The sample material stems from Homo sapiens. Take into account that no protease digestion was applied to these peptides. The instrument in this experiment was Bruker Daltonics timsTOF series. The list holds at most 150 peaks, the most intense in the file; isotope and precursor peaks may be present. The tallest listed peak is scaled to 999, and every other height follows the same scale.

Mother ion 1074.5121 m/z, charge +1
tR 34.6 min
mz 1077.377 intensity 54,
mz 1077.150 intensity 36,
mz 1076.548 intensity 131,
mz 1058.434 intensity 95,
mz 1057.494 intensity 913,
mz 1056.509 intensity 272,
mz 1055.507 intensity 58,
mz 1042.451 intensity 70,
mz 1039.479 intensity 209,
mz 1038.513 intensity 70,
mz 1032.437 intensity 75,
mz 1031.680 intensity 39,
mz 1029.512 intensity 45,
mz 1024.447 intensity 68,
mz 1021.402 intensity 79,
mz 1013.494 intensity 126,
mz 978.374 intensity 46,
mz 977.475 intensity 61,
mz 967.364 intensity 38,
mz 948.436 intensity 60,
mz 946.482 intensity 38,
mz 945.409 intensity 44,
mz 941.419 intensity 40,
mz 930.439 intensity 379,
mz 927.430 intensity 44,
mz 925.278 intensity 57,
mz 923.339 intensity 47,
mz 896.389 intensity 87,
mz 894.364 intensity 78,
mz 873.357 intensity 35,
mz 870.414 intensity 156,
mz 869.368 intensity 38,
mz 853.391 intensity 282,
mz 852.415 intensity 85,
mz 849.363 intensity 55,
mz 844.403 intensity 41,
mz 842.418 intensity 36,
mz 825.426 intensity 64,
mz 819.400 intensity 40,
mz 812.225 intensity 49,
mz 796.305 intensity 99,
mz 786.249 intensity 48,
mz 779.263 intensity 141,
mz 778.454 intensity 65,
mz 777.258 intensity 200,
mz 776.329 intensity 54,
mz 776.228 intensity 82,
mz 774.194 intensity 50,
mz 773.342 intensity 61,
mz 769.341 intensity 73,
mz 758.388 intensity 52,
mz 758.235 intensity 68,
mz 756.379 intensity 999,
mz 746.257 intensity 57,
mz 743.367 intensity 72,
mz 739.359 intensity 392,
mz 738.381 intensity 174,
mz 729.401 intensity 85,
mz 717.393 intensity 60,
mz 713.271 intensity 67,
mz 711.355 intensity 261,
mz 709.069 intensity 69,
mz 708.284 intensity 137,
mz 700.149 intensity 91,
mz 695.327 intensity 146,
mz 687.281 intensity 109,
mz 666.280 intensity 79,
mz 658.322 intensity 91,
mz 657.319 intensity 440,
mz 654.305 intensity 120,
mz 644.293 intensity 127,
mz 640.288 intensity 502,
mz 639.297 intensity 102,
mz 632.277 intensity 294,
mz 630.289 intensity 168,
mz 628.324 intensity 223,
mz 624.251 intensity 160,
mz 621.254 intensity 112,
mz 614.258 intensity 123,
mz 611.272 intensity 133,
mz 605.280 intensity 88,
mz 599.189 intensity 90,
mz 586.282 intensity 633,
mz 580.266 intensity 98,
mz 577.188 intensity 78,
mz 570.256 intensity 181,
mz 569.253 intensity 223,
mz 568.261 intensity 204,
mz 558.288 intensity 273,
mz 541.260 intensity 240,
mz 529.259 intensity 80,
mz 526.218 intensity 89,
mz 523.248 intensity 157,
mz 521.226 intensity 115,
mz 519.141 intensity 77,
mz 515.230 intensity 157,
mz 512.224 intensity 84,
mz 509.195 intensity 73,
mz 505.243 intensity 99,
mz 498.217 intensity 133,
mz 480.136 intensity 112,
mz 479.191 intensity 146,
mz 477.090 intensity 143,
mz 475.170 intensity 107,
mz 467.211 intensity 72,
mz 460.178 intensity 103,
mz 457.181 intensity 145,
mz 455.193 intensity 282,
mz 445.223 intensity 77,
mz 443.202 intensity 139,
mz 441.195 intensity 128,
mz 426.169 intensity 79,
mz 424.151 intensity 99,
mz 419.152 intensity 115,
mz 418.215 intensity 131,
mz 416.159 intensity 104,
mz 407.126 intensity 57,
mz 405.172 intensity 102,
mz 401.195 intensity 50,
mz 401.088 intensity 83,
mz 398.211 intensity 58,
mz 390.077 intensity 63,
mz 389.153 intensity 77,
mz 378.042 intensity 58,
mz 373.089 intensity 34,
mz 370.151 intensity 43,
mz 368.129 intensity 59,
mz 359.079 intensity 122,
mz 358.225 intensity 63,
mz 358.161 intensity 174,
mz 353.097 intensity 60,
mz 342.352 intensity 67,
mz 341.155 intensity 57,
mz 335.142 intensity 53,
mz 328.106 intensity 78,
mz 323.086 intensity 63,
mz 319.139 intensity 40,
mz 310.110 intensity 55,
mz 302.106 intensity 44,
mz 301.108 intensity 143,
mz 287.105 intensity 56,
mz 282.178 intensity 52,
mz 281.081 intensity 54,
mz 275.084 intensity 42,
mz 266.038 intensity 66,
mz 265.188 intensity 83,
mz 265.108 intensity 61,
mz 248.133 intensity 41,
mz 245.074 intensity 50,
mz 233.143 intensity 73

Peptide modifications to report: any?
No, none.

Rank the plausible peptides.
- QQTDIAVNW - confident, 99%

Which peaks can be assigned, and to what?
y2 = 319.139; b3 = 358.161; int(TDIA) = 401.195; y3 = 418.215; b4-H2O = 455.193; a5 = 558.288; b5-H2O = 568.261; b5-NH3 = 569.253; b5 = 586.282; b6-H2O = 639.297; b6-NH3 = 640.288; b6 = 657.319; b6 isotope = 658.322; b7-H2O = 738.381; b7-NH3 = 739.359; b7 = 756.379; b8-H2O = 852.415; b8-NH3 = 853.391; b8 = 870.414; y8 = 946.482; precursor-H2O = 1056.509; precursor-NH3 = 1057.494

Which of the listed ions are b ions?
b3, b5, b6, b7 and b8.

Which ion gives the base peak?
m/z 756.379 is identified as b7, representing the first 7 residues (QQTDIAV), charge 1+.